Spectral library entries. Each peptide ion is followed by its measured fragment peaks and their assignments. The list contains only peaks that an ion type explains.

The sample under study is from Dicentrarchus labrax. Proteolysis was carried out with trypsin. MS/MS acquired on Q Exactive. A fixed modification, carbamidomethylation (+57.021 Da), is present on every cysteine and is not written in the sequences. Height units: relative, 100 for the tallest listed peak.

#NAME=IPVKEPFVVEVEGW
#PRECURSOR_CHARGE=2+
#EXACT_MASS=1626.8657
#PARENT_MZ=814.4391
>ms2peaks
- 120.08:24 (immonium F)
- 159.09:38 (immonium W)
- 183.15:18 (a2+)
- 187.07:16 (internal-EG)
- 187.09:14 (y1-H2O+)
- 199.14:8 (internal-VV)
- 201.12:15 (internal-VE-CO)
- 205.10:100 (y1+)
- 211.11:10 (internal-VE-H2O)
- 211.14:14 (b2+)
- 229.12:42 (internal-VE)
- 244.11:13 (y2-H2O+)
- 245.13:10 (internal-PF)
- 262.12:77 (y2+)
- 286.14:15 (internal-VEG)
- 325.22:12 (internal-PVK)
- 328.19:12 (internal-VVE)
- 344.20:9 (internal-PFV)
- 357.22:7 (internal-VKE)
- 373.15:17 (y3-H2O+)
- 391.16:16 (y3+)
- 443.27:11 (internal-PFVV)
- 457.23:7 (internal-VEVE)
- 505.31:8 (b9++)
- 567.35:8 (b5+)
- 569.83:30 (b10++)
- 572.31:7 (internal-PFVVE)
- 811.47:8 (b7+)
- 910.54:49 (b8+)
- 1009.61:41 (b9+)
- 1138.65:40 (b10+)
- 1237.72:12 (b11+)
- 1366.75:11 (b12+)
Match confidence: 0.99